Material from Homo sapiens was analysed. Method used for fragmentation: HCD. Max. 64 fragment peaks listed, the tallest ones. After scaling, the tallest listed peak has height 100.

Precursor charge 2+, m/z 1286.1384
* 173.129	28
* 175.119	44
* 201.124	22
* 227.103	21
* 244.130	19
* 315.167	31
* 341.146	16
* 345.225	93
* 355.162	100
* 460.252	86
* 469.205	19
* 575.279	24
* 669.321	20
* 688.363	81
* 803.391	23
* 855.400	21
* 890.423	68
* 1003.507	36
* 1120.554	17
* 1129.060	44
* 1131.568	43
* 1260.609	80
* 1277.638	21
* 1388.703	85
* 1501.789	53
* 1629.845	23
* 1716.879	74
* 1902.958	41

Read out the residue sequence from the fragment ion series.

The 2+ precursor ion, m/z 1286.1384, has neutral mass 2570.262 Da.

y-ion series, C-terminus onward, starting at 19.018 (water plus a proton):
y1 175.119: +156.101 = R
y3 345.225: +170.106 = a gap that fits A + V, or G + L/I (order open)
y4 460.252: +115.027 = D
y5 575.279: +115.027 = D
y6 688.363: +113.084 = L/I
y7 803.391: +115.028 = D
y8 890.423: +87.032 = S
y9 1003.507: +113.084 = L/I
y10 1131.568: +128.061 = Q
y11 1260.609: +129.041 = E
y12 1388.703: +128.094 = K
y13 1501.789: +113.086 = L/I
y14 1629.845: +128.056 = Q
y15 1716.879: +87.034 = S
y16 1902.958: +186.079 = W
Last y ion to MH+: 668.31 = residues not identified by this step

Take a proton (1.007) as the start and read the b series from the N-terminus:
b2 201.124: +200.117 = a gap that fits L/I + S, or T + V (order open)
b3 315.167: +114.043 = N
b 669.321: +354.154 = residues not identified by this step
b 855.400: +186.079 = W

Result: (200.117 Da)N(354.154 Da)WSQLKEQLSDLDD(170.106 Da)R, incomplete where a mass is shown. L is written for L/I.

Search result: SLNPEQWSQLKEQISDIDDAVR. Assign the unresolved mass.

SL accounts for the 200.117 gap (calc. 200.116).
PEQ accounts for the 354.154 gap (calc. 354.154).
AV accounts for the 170.106 gap (calc. 170.106).
Whole peptide: calculated 2570.261 Da, measured 2570.262.

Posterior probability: 99%
Fragment matches:
* 173.129 = a2+
* 175.119 = y1+
* 201.124 = b2+
* 227.103 = int PE
* 315.167 = b3+
* 341.146 = int NPE
* 345.225 = y3+
* 355.162 = int PEQ
* 460.252 = y4+
* 469.205 = int NPEQ
* 575.279 = y5+
* 669.321 = b6+
* 688.363 = y6+
* 803.391 = y7+
* 855.400 = b7+
* 890.423 = y8+
* 1003.507 = y9+
* 1120.554 = y19-NH3++
* 1129.060 = y19++
* 1131.568 = y10+
* 1260.609 = y11+
* 1277.638 = prec-NH3++
* 1388.703 = y12+
* 1501.789 = y13+
* 1629.845 = y14+
* 1716.879 = y15+
* 1902.958 = y16+